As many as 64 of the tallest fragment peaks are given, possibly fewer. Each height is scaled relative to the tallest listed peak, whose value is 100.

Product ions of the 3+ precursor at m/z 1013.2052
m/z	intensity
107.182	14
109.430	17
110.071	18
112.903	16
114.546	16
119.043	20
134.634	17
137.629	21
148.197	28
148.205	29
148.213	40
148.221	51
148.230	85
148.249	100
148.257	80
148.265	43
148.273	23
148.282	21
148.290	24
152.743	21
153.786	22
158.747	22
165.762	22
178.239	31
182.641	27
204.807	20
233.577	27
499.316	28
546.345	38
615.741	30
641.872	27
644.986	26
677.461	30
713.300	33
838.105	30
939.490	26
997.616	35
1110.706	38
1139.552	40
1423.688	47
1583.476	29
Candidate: STK(+229.16)PIVAAISGSC(+57.02)LGGGLELAISC(+57.02)QYR [low]
Fragment assignments:
  713.30 y5
  1139.55 y9
  1423.69 y13
  546.35 b3
  997.62 b8
  499.32 b8^2+
  1110.71 b9

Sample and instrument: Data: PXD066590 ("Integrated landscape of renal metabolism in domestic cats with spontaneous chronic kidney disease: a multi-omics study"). The biological material was derived from Felis catus. The sample: material: kidney medulla. The protease used was trypsin. Data were collected on Orbitrap Fusion Lumos.